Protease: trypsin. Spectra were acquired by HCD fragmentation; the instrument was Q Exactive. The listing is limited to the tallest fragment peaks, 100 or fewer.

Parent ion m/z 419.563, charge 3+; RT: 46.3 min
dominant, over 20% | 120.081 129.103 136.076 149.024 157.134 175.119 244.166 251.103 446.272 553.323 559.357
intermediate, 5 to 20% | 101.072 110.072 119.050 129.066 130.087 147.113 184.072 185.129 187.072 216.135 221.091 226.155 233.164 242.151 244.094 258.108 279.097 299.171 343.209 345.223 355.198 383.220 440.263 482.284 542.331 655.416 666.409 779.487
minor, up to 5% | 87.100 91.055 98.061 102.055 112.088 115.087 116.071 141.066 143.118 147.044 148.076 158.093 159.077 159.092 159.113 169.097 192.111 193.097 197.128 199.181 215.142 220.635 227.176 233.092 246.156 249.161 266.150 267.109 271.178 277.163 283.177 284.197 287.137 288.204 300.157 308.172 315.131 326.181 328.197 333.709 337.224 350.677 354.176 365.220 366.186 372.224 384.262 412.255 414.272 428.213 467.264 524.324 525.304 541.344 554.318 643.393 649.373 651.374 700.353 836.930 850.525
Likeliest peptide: YGADALLAVHAR (confidence 99%)
PTMs: none; Backbone bonds with an ion: 9 of 11; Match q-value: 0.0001; Stretches of unproven order: Y1-G2, A3-D4
Annotated peaks:
* 110.072 = imm(H)
* 112.088 = imm(R-NH3)
* 136.076 = imm(Y)
* 158.093 = y1-NH3
* 175.119 = y1
* 192.111 = y3²⁺
* 193.097 = a2
* 221.091 = b2
* 244.094 = internal GAD
* 246.156 = y2
* 258.108 = internal ADA
* 277.163 = y5²⁺
* 284.197 = internal LAV
* 300.157 = internal DAL
* 308.172 = internal AVH
* 315.131 = internal GADA
* 333.709 = y6²⁺
* 366.186 = y3-NH3
* 383.220 = y3
* 482.284 = y4
* 553.323 = y5
* 649.373 = y6-NH3
* 666.409 = y6
* 779.487 = y7
* 850.525 = y8